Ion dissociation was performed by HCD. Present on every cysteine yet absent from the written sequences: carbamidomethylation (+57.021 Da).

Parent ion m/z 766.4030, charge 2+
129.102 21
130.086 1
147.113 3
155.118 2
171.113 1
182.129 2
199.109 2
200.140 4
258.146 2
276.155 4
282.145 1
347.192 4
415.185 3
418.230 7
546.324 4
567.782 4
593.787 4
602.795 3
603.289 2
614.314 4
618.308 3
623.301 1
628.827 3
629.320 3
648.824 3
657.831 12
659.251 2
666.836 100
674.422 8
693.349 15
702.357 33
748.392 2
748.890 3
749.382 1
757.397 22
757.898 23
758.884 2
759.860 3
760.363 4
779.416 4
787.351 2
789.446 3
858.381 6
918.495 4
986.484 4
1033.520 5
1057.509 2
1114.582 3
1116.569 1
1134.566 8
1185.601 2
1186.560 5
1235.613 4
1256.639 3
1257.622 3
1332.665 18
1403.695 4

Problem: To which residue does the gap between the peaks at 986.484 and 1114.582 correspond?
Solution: Gap: 128.098 | Match: lysine (K) | Residue mass: 128.095

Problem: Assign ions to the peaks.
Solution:
147.113,y1 +K
276.155,y2 +E
347.192,y3 +A
418.230,y4 +A
546.324,y5 +K
674.422,y6 +K
789.446,y7 +D
918.495,y8 +E
1033.520,y9 +D
1134.566,y10 +T
567.782,y10²⁺
1235.613,y11 +T
618.308,y11²⁺
1332.665,y12 +P
666.836,y12²⁺
1403.695,y13 +A
702.357,y13²⁺
200.140,b2 +KA
614.314,b6
858.381,b8 +ED
986.484,b9 +K
1114.582,b10 +K
1185.601,b11 +A
1256.639,b12 +A
628.827,b12²⁺
693.349,b13²⁺ +E
129.102,y1-H2O
130.086,y1-NH3
258.146,y2-H2O
1116.569,y10-H2O
657.831,y12-H2O²⁺
182.129,b2-H2O
757.397,precursor-H2O²⁺
757.898,precursor-NH3²⁺
171.113,internal PT-CO
199.109,internal PT
415.185,internal PTTD
659.251,internal PTTDED

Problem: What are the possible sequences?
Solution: KAPTTDEDKKAAEK, probability 99%